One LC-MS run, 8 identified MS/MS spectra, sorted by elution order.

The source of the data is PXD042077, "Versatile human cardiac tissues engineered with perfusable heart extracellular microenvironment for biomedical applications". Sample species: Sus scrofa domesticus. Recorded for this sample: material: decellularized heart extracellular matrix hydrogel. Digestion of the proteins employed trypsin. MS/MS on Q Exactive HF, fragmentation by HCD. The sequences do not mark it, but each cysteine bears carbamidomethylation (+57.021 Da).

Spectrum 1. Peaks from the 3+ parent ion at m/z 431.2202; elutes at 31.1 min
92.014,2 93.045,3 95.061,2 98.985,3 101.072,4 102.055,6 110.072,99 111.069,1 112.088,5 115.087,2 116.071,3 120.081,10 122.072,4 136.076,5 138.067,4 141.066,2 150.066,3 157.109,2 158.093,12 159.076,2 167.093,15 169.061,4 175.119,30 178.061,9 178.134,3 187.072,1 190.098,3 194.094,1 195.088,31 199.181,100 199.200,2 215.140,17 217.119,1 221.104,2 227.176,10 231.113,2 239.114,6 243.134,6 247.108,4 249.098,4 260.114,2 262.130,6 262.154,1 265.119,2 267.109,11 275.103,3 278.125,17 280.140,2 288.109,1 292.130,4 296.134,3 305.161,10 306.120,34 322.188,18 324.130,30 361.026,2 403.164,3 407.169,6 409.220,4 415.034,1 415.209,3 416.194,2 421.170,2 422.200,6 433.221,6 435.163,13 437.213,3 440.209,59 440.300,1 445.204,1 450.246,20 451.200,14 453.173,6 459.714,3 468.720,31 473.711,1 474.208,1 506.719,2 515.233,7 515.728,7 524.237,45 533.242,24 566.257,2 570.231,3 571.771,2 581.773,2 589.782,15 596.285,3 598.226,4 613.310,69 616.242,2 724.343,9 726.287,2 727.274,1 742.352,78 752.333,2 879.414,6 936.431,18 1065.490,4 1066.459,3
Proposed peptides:
1. LIEGHEYQFR | firm
Modifications: none | Error: +2.4 ppm | Cleavages seen: 9 of 9 | Measured neutral mass: 1290.639 Da
Marked peaks: immonium Q at 101.07 | immonium E at 102.06 | immonium H at 110.07 | immonium R-NH3 at 112.09 | immonium F at 120.08 | immonium Y at 136.08 | y1-H2O at 157.11 | y1-NH3 at 158.09 | int. EG-CO at 159.08 | int. GH-CO at 167.09 | int. EG-H2O at 169.06 | y1 at 175.12 | int. EG at 187.07 | int. GH at 195.09 | a2 at 199.18 | int. IE-CO at 215.14 | b2 at 227.18 | int. HE-CO at 239.11 | int. IE at 243.13 | int. HE-H2O at 249.10 | int. HE at 267.11 | int. YQ at 292.13 | y2-NH3 at 305.16 | int. EGH-H2O at 306.12 | y2 at 322.19 | int. EGH at 324.13 | int. EYQ-H2O at 403.16 | int. EYQ at 421.17 | y3-NH3 at 433.22 | int. IEGH at 437.21 | y6 2+ at 440.21 | y3 at 450.25 | int. EGHE at 453.17 | y7-H2O 2+ at 459.71 | y7 2+ at 468.72 | y8-H2O 2+ at 524.24 | y8 2+ at 533.24 | y9 2+ at 589.78 | y4-NH3 at 596.29 | y4 at 613.31 | y5-H2O at 724.34 | y5 at 742.35 | y6 at 879.41 | y7 at 936.43

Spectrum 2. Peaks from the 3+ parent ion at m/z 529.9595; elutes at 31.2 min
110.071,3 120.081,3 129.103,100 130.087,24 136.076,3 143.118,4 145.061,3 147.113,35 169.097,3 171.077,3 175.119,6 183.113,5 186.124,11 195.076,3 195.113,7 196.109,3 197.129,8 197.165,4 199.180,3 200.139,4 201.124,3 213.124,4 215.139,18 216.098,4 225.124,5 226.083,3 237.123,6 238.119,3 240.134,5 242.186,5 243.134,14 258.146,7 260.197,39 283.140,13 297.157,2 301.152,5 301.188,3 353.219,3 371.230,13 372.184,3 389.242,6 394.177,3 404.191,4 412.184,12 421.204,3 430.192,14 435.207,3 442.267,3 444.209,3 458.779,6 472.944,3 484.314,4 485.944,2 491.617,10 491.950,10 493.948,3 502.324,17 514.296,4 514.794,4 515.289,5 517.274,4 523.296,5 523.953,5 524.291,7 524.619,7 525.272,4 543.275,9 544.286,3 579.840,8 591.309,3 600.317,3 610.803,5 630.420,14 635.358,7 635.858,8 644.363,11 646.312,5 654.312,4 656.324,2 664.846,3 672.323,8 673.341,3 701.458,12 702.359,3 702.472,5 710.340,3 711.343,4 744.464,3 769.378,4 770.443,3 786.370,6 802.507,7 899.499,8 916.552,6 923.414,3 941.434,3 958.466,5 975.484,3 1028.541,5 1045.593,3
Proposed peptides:
1. DGKELENTAKLEIK | firm
Modifications: none | Error: +3.2 ppm | Cleavages seen: 12 of 13 | Measured neutral mass: 1586.857 Da
Marked peaks: y1-H2O at 129.10 | y1-NH3 at 130.09 | a2 at 145.06 | y1 at 147.11 | int. GK at 186.12 | int. AK at 200.14 | int. EL-CO at 215.14 | int. NT at 216.10 | int. EL-H2O at 225.12 | int. KE-H2O at 240.13 | y2-H2O at 242.19 | int. EL at 243.13 | int. KE at 258.15 | y2 at 260.20 | b3-H2O at 283.14 | b3 at 301.15 | int. TAK at 301.19 | y3-H2O at 371.23 | y3 at 389.24 | b4-H2O at 412.18 | b4 at 430.19 | b8-H2O 2+ at 435.21 | int. AKLE at 442.27 | b8 2+ at 444.21 | y8 2+ at 458.78 | y4-H2O at 484.31 | y13 3+ at 491.62 | y13 3+ isotope at 491.95 | y4 at 502.32 | y9-H2O 2+ at 514.30 | y9-NH3 2+ at 514.79 | y9 2+ at 523.30 | prec-H2O 3+ at 523.95 | prec-NH3 3+ at 524.29 | b5-H2O at 525.27 | b5 at 543.28 | y10 2+ at 579.84 | b11-H2O 2+ at 591.31 | b11 2+ at 600.32 | y5 at 630.42 | y11-H2O 2+ at 635.36 | y11-NH3 2+ at 635.86 | y11 2+ at 644.36 | b6-H2O at 654.31 | b12-NH3 2+ at 656.32 | b12 2+ at 664.85 | b6 at 672.32 | y6 at 701.46 | b7 at 786.37 | y7 at 802.51 | y8 at 916.55 | b9-NH3 at 941.43 | b9 at 958.47 | y9 at 1045.59

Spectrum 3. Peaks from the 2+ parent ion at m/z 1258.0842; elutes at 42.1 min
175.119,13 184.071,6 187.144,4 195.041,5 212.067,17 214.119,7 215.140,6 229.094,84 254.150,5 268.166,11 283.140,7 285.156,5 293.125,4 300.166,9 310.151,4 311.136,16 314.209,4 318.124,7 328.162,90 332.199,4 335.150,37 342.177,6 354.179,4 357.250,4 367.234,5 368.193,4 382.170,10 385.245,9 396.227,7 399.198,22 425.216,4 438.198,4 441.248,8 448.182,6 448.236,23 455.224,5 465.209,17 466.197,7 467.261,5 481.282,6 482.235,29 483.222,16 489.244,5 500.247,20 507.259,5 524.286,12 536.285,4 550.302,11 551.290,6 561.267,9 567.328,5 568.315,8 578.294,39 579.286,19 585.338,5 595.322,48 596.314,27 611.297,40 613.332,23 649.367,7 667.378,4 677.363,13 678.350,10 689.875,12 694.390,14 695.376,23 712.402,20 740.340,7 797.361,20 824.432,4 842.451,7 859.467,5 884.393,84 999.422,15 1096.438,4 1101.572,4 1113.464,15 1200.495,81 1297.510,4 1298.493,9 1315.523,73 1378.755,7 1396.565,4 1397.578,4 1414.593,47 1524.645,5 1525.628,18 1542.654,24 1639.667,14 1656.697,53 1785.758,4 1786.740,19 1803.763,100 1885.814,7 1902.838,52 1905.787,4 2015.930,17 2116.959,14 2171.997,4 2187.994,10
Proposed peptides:
1. NNVATLVFNQVDSNDSGEYICR | firm
Modifications: only the fixed ones | Error: +3.7 ppm | Cleavages seen: 20 of 21 | Measured neutral mass: 2514.154 Da
Marked peaks: y1 at 175.12 | int. TL-CO at 187.14 | b2-NH3 at 212.07 | int. NV at 214.12 | int. TL at 215.14 | b2 at 229.09 | int. NVA at 285.16 | a3 at 300.17 | b3-H2O at 310.15 | b3-NH3 at 311.14 | int. TLV at 314.21 | y2-NH3 at 318.12 | b3 at 328.16 | y2 at 335.15 | int. NQV at 342.18 | b4-NH3 at 382.17 | int. VATL at 385.25 | b4 at 399.20 | y3 at 448.24 | b5-H2O at 482.24 | b5-NH3 at 483.22 | int. VFNQ at 489.24 | b5 at 500.25 | a6 at 585.34 | b6-H2O at 595.32 | y4 at 611.30 | b6 at 613.33 | b7-H2O at 694.39 | b7-NH3 at 695.38 | b7 at 712.40 | y5 at 740.34 | y6 at 797.36 | b8-NH3 at 842.45 | b8 at 859.47 | y7 at 884.39 | y8 at 999.42 | y9-NH3 at 1096.44 | b10 at 1101.57 | y9 at 1113.46 | y10 at 1200.50 | y11-H2O at 1297.51 | y11-NH3 at 1298.49 | y11 at 1315.52 | y12-NH3 at 1397.58 | y12 at 1414.59 | y13-H2O at 1524.65 | y13-NH3 at 1525.63 | y13 at 1542.65 | y14-NH3 at 1639.67 | y14 at 1656.70 | y15-H2O at 1785.76 | y15-NH3 at 1786.74 | y15 at 1803.76 | y16-NH3 at 1885.81 | y16 at 1902.84 | y17 at 2015.93 | y18 at 2116.96 | y19 at 2187.99

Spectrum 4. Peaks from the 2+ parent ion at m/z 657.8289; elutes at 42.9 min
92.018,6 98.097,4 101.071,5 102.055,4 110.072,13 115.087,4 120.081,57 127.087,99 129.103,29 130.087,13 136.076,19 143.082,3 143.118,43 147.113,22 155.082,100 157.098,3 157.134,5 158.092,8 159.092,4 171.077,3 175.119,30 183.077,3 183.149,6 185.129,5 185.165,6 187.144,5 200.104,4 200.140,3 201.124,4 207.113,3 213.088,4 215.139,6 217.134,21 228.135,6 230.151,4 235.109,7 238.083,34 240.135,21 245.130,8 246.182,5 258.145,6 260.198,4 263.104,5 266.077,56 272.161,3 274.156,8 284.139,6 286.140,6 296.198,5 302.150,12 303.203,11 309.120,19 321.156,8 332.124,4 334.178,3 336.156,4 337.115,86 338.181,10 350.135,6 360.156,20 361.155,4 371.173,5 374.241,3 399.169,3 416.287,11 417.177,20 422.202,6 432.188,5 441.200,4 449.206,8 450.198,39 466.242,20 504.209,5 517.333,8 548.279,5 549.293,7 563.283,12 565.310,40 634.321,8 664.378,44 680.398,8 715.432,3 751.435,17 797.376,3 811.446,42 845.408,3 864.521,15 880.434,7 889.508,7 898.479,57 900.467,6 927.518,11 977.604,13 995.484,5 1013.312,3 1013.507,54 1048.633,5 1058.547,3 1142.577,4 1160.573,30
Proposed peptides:
1. GPFDSFVVQYR | firm
Modifications: none | Error: +2.1 ppm | Cleavages seen: 9 of 10 | Measured neutral mass: 1313.643 Da
Marked peaks: immonium Q at 101.07 | immonium F at 120.08 | a2 at 127.09 | immonium Y at 136.08 | b2 at 155.08 | y1-NH3 at 158.09 | y1 at 175.12 | int. VQ-CO at 200.14 | int. SF-CO at 207.11 | int. PF-CO at 217.13 | int. VQ at 228.14 | int. SF at 235.11 | int. PF at 245.13 | int. FD at 263.10 | a3 at 274.16 | b3-H2O at 284.14 | b3 at 302.15 | y2-NH3 at 321.16 | int. FDS-H2O at 332.12 | int. SFV at 334.18 | y2 at 338.18 | int. FDS at 350.14 | int. PFD at 360.16 | b4-H2O at 399.17 | b4 at 417.18 | int. DSFV at 449.21 | y3 at 466.24 | b5 at 504.21 | y4-NH3 at 548.28 | y4 at 565.31 | y5 at 664.38 | y6 at 811.45 | y7 at 898.48 | y8 at 1013.51 | y9 at 1160.57

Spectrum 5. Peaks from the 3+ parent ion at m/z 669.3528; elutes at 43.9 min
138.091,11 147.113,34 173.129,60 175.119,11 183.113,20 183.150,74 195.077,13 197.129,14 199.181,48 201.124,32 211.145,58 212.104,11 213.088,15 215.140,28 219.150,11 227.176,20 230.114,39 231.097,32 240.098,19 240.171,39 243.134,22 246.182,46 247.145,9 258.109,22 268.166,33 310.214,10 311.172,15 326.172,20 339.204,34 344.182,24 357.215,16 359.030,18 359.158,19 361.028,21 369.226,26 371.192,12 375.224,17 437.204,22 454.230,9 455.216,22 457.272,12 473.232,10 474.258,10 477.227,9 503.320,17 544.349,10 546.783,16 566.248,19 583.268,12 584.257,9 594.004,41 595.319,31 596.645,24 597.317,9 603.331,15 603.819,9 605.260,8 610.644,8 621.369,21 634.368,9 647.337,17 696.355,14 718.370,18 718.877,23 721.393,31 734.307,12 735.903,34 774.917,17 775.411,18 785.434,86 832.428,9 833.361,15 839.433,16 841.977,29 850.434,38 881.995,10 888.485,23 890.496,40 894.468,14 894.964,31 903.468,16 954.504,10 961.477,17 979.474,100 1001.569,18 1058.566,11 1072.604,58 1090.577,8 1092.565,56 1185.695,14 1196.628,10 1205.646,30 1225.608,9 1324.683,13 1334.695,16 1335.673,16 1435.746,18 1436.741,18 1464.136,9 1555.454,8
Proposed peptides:
1. VTQELTELIEESMKEVK | firm
Modifications: none | Error: +3.8 ppm | Cleavages seen: 15 of 16 | Measured neutral mass: 2005.037 Da
Marked peaks: y1 at 147.11 | a2 at 173.13 | b2-H2O at 183.11 | b2 at 201.12 | y2 at 246.18 | b3-H2O at 311.17 | int. ELT-H2O at 326.17 | int. ELT at 344.18 | y3-H2O at 357.22 | int. TQE at 359.16 | int. QEL at 371.19 | y3 at 375.22 | y4 at 503.32 | y9 2+ at 546.78 | y10 2+ at 603.33 | y5 at 634.37 | y12 2+ at 718.37 | y12 2+ isotope at 718.88 | y6 at 721.39 | y13 2+ at 774.92 | y7-H2O at 832.43 | y14 2+ at 839.43 | y7 at 850.43 | y15-H2O 2+ at 894.47 | y15-NH3 2+ at 894.96 | y15 2+ at 903.47 | y8-H2O at 961.48 | y8 at 979.47 | y9 at 1092.57 | y10 at 1205.65 | y11 at 1334.70 | y12 at 1435.75 | y12 isotope at 1436.74

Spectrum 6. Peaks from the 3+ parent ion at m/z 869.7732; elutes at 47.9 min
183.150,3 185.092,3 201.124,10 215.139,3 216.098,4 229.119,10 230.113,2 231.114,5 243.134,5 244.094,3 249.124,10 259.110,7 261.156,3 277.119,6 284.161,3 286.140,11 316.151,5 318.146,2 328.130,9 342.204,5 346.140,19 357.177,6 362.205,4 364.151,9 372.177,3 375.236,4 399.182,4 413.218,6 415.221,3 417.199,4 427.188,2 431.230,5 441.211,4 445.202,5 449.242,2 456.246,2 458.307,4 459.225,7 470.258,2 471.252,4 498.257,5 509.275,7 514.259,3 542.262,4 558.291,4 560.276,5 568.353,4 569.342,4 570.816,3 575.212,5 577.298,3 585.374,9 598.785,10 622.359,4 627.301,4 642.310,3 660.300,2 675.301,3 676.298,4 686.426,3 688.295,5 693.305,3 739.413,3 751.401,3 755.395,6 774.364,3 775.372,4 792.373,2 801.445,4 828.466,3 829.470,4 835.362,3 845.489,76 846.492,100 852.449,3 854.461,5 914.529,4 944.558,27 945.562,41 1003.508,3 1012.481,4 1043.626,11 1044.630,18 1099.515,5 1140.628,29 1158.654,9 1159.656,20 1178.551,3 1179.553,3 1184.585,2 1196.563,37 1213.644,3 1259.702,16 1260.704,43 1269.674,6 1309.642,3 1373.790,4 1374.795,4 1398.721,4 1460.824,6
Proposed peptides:
1. GDILDQLVTNTQIPSCTELFTNK | good
Modifications: only the fixed ones | Error: +3.1 ppm | Cleavages seen: 15 of 22 | Measured neutral mass: 2606.298 Da
Marked peaks: y2 at 261.16 | b3 at 286.14 | y3 at 362.21 | y4 at 509.28 | b5 at 514.26 | y10 2+ at 598.79 | y5 at 622.36 | b6 at 642.31 | y6 at 751.40 | b7 at 755.40 | y7 at 852.45 | b8 at 854.46 | y8 at 1012.48 | y9 at 1099.52 | y10-H2O at 1178.55 | y10-NH3 at 1179.55 | y10 at 1196.56 | y11 at 1309.64
Apparently also in the isolation window: DILEEPEIDLDVALR (2+), giving b2 at 229.12 | b3 at 342.20 | y4 at 458.31 | y6 at 686.43 | y7 at 801.45 | y8 at 914.53 | y10 at 1140.63 | y11 at 1269.67 | y12 at 1398.72

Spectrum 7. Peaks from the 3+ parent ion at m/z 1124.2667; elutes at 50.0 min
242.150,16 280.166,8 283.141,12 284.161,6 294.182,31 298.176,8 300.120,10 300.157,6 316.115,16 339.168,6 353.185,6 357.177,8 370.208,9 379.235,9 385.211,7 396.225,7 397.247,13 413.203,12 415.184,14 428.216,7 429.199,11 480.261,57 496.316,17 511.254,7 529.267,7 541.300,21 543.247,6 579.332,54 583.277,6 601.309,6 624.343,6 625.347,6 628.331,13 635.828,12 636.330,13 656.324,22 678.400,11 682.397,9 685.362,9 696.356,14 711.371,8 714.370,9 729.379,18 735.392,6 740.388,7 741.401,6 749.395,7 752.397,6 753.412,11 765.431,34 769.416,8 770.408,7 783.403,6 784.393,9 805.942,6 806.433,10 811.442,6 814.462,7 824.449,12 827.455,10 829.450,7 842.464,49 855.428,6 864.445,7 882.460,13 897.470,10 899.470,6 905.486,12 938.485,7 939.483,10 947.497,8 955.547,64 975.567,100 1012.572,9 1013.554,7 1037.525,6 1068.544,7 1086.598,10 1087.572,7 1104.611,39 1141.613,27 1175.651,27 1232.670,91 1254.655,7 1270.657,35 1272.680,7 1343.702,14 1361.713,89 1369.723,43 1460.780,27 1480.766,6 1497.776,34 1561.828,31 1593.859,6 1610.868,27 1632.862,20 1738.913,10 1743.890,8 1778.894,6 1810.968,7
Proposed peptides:
1. KPSDISTIIGEEVQLQATVEGAEPISVVWFK | firm
Modifications: none | Error: +2.2 ppm | Cleavages seen: 25 of 30 | Measured neutral mass: 3369.778 Da
Marked peaks: int. QL at 242.15 | int. PIS-H2O at 280.17 | y2 at 294.18 | int. PIS at 298.18 | int. PSD at 300.12 | int. IGE at 300.16 | int. GEE at 316.12 | int. EVQ-H2O at 339.17 | int. EVQ at 357.18 | int. QLQ at 370.21 | int. PISV at 397.25 | int. PSDI at 413.20 | int. GEEV at 415.18 | b4 at 428.22 | int. IGEE at 429.20 | y3 at 480.26 | int. PISVV at 496.32 | b5 at 541.30 | y4 at 579.33 | b6 at 628.33 | b12 2+ at 635.83 | b12 2+ isotope at 636.33 | y5 at 678.40 | int. PISVVW at 682.40 | b13 2+ at 685.36 | b7-H2O at 711.37 | b7 at 729.38 | b14-H2O 2+ at 740.39 | b14 2+ at 749.40 | y6 at 765.43 | b15 2+ at 805.94 | b8-H2O at 824.45 | b8 at 842.46 | b17 2+ at 905.49 | b18-NH3 2+ at 947.50 | b9 at 955.55 | y8 at 975.57 | b10 at 1012.57 | y9-H2O at 1086.60 | y9 at 1104.61 | b11 at 1141.61 | y10 at 1175.65 | y11 at 1232.67 | b12 at 1270.66 | y12-H2O at 1343.70 | y12 at 1361.71 | b13 at 1369.72 | y13 at 1460.78 | b14-NH3 at 1480.77 | b14 at 1497.78 | y14 at 1561.83 | b15 at 1610.87 | y15 at 1632.86 | b16 at 1738.91 | y16-NH3 at 1743.89

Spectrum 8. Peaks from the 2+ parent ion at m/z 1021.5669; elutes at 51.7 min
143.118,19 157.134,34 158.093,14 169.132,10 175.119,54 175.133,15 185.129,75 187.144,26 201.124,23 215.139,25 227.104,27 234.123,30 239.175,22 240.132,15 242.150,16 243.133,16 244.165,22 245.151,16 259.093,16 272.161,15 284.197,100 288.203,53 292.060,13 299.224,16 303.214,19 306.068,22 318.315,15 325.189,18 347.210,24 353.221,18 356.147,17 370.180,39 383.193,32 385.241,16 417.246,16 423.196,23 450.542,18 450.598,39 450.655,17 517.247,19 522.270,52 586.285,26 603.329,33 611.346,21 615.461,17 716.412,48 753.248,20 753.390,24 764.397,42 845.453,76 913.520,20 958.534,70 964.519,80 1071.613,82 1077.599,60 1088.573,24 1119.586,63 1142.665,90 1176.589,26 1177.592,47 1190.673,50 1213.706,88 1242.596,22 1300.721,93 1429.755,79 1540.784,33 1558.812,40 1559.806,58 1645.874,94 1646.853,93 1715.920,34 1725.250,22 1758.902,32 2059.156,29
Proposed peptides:
1. LAVLSEESAALLELWELR | firm
Modifications: none | Error: +4.7 ppm | Cleavages seen: 16 of 17 | Measured neutral mass: 2041.119 Da
Marked peaks: a2 at 157.13 | y1-NH3 at 158.09 | y1 at 175.12 | b2 at 185.13 | int. LS at 201.12 | int. LE-CO at 215.14 | int. LE at 243.13 | int. EE at 259.09 | b3 at 284.20 | y2 at 288.20 | y3 at 417.25 | y4 at 603.33 | y5 at 716.41 | y6 at 845.45 | y7 at 958.53 | y8 at 1071.61 | y9 at 1142.67 | y10 at 1213.71 | y11 at 1300.72 | y12 at 1429.76 | y13-H2O at 1540.78 | y13 at 1558.81 | y13 isotope at 1559.81 | y14 at 1645.87 | y15 at 1758.90